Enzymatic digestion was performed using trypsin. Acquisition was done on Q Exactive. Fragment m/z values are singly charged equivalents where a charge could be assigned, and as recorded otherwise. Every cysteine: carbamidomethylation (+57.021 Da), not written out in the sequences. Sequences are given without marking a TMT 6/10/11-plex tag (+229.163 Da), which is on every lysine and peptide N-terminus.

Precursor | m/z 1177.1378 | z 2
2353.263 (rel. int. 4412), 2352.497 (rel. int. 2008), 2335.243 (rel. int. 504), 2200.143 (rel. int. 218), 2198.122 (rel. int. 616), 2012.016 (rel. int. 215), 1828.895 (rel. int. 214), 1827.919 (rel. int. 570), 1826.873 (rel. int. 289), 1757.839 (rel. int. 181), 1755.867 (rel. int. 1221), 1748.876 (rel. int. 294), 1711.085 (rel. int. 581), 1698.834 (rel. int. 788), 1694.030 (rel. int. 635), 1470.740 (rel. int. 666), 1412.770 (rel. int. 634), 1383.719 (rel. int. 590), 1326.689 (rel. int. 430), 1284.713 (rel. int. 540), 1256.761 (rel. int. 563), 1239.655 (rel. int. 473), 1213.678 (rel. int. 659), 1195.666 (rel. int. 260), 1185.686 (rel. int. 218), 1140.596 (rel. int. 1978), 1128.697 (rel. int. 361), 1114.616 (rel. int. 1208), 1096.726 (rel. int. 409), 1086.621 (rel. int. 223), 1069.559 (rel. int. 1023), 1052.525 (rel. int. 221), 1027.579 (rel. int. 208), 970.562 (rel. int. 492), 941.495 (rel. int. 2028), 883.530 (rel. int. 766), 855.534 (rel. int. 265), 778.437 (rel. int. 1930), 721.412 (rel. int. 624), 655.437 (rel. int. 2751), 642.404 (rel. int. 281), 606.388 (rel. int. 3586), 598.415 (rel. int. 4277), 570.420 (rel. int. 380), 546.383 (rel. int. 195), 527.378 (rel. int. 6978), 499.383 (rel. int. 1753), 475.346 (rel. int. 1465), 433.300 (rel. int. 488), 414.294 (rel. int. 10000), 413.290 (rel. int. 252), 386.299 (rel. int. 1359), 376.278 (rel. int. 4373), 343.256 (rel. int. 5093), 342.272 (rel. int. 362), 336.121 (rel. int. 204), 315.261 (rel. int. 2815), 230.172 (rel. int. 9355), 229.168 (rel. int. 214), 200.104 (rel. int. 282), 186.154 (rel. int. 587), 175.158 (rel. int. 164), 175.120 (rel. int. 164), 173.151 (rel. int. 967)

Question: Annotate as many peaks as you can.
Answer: 376.278 y1, 475.346 y2, 606.388 y3, 721.412 y4, 778.437 y5, 941.495 y6, 1069.559 y7, 1140.596 y8, 1239.655 y9, 1326.689 y10, 1383.719 y11, 1470.740 y12, 1698.834 y14, 1755.867 y15, 343.256 b1, 414.294 b2, 527.378 b3, 598.415 b4, 655.437 b5, 883.530 b7, 970.562 b8, 1027.579 b9, 1114.616 b10, 1213.678 b11, 1284.713 b12, 1412.770 b13, 1052.525 y7-17, 1195.666 b11-18, 315.261 a1, 386.299 a2, 499.383 a3, 570.420 a4, 855.534 a7, 1086.621 a10, 1185.686 a11, 2353.263 p, 200.104 int AQ, 336.121 int YGD, 230.172 tag ion

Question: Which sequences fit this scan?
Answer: IAIAGPMSGSVAQYGDMVK
Estimated probability: 0.99
Alternative assignments: none

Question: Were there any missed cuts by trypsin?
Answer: None were missed.

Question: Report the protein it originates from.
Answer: ABC-type transporter, periplasmic component: HAAT family (livK1, Q0K8G3), residues 29 to 47.

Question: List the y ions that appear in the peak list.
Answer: y1, y2, y3, y4, y5, y6, y7, y8, y9, y10, y11, y12, y14 and y15.